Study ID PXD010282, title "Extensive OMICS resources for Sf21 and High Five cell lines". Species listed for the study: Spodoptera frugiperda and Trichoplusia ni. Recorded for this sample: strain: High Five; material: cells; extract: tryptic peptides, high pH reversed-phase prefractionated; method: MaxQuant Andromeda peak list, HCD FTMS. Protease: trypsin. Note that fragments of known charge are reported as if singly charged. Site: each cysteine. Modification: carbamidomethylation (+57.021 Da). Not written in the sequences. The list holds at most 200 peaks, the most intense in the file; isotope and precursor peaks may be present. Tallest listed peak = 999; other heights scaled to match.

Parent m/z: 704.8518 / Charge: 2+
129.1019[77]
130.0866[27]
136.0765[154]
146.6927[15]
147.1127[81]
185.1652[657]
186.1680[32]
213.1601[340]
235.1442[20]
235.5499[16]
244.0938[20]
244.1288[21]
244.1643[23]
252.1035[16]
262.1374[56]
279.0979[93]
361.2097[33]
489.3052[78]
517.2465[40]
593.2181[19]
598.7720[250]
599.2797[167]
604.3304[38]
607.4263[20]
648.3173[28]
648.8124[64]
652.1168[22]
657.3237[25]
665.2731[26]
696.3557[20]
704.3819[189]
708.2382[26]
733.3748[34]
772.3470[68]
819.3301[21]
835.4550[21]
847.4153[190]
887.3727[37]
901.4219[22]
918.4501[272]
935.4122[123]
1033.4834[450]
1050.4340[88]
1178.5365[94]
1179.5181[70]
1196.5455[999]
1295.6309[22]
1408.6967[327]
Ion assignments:
y1 +K: 147.1127
y2 +D: 262.1374
y3 +V: 361.2097
y4 +K: 489.3052
y5 +D: 604.3304
y6 +E: 733.3748
y7 +N: 847.4153
y8 +A: 918.4501
y9 +D: 1033.4834
y9^2: 517.2465
y10 +Y: 1196.5455
y10^2: 598.7720
y11 +V: 1295.6309
y11^2: 648.3173
b2 +LV: 213.1601
y1-H2O: 129.1019
y1-NH3: 130.0866
y2-H2O: 244.1288
y8-NH3: 901.4219
y10-H2O: 1178.5365
y10-NH3: 1179.5181
a2: 185.1652
p: 1408.6967
internal NE: 244.0938
internal YD: 279.0979
imm. Y: 136.0765
a2 M+1: 186.1680
Best match: LVYDANEDKVDK 99%
Precursor mass error: +0.6 ppm
Intensity explained: 81%
Bonds covered: 11 of 11
Precursor neutral mass: 1407.689 Da